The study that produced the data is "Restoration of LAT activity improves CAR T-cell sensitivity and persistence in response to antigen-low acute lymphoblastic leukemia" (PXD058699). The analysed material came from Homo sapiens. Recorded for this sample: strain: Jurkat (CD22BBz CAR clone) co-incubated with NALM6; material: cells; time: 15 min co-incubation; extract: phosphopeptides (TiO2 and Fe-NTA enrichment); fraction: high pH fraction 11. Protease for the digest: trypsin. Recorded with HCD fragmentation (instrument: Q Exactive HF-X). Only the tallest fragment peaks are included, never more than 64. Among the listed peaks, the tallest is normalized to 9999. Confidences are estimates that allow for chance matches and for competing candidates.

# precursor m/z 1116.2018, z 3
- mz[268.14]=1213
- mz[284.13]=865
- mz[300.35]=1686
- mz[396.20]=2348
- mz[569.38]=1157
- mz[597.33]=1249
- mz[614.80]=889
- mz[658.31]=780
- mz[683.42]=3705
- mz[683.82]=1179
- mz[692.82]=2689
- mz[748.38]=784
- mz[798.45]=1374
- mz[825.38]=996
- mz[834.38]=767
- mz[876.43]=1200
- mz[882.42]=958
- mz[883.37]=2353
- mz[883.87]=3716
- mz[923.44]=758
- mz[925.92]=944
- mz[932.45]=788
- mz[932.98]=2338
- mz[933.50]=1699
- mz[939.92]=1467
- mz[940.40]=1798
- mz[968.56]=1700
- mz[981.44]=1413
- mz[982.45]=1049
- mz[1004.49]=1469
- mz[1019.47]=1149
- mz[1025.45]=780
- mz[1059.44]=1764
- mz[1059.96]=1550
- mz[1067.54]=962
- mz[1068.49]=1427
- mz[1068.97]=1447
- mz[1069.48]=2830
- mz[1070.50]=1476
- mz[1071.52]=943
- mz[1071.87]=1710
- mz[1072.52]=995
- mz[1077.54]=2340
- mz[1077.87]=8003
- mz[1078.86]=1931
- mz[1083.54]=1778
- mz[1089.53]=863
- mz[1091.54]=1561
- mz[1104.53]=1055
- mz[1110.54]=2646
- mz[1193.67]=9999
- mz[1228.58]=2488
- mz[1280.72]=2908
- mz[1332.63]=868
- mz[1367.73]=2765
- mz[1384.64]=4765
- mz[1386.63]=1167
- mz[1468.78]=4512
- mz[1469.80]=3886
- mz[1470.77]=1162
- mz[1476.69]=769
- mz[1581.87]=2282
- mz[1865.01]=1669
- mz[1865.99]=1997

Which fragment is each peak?
569.38 y5
683.42 y6 +N
798.45 y7 +D
968.56 y9 +GL
1193.67 y11 +PQ
597.33 y11++
1280.72 y12 +S
1367.73 y13 +S
1468.78 y14 +T
1581.87 y15 +I
1865.01 y18 +PGE
932.98 y18++
268.14 b2 +(-17.03)-QR
396.20 b3 +Q
748.38 b7
876.43 b8 +Q
1004.49 b9 +Q
1091.54 b10 +S
1228.58 b11 +H
614.80 b11++
658.31 b12++ +S
883.37 b16++
939.92 b17++ +I
1384.64 b13-H3PO4
692.82 b13-H3PO4++
834.38 b16-H3PO4++
981.44 b18-H2O++
1025.45 b19-NH3++
1068.97 b20-NH3++
1083.54 prec-H3PO4+++
1110.54 prec-NH3+++
284.13 int PGE
883.87 b16++ isotope
1069.48 b20-NH3++ isotope

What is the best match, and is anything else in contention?
(-17.03)-QRQPPGTQQSHSS(+79.97)PGEITSSPQGLDNPALLR
Assignment confidence: 0.95